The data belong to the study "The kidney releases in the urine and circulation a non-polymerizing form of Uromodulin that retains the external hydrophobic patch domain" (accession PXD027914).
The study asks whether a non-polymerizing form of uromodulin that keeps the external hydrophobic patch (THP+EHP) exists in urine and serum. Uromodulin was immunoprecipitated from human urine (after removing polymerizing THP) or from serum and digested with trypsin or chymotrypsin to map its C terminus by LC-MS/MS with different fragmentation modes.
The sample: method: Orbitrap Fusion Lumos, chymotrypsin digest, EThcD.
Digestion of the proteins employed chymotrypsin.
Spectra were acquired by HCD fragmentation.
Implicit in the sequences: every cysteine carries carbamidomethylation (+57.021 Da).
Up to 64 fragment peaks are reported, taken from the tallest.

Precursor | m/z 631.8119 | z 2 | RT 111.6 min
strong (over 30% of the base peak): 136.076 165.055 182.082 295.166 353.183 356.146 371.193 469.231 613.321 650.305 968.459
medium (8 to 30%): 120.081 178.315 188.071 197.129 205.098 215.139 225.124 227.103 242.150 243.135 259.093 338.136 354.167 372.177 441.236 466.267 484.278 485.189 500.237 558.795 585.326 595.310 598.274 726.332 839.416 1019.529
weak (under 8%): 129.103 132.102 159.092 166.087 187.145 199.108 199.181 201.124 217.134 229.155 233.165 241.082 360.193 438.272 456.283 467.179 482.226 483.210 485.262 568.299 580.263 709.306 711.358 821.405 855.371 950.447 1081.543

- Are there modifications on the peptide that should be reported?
  The answer is no.

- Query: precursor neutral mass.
  By the relation M = (m/z − 1.00728) × 2, M is 1261.609 Da.

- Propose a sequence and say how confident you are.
  ELQLEPEELY
Confidence: almost certain, 99%

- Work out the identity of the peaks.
  imm(Y) = 136.076, y1+ = 182.082, internal-EP-CO = 199.108, a2+ = 215.139, b2-H2O+ = 225.124, internal-EP = 227.103, internal-EE-H2O = 241.082, internal-LQ = 242.150, b2+ = 243.135, internal-EE = 259.093, y2+ = 295.166, internal-EPE-H2O = 338.136, b3-H2O+ = 353.183, b3-NH3+ = 354.167, internal-EPE = 356.146, b3+ = 371.193, internal-EEL = 372.177, a4+ = 456.283, b4-H2O+ = 466.267, internal-LEPE = 469.231, b4+ = 484.278, internal-EPEE = 485.189, a5+ = 585.326, b5-H2O+ = 595.310, b5+ = 613.321, y5+ = 650.305, b7-H2O+ = 821.405, b7+ = 839.416, b8-H2O+ = 950.447, b8+ = 968.459, b9+ = 1081.543

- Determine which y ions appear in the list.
  y1, y2 and y5.

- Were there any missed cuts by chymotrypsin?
  The count is 3, after L2, L4 and L9.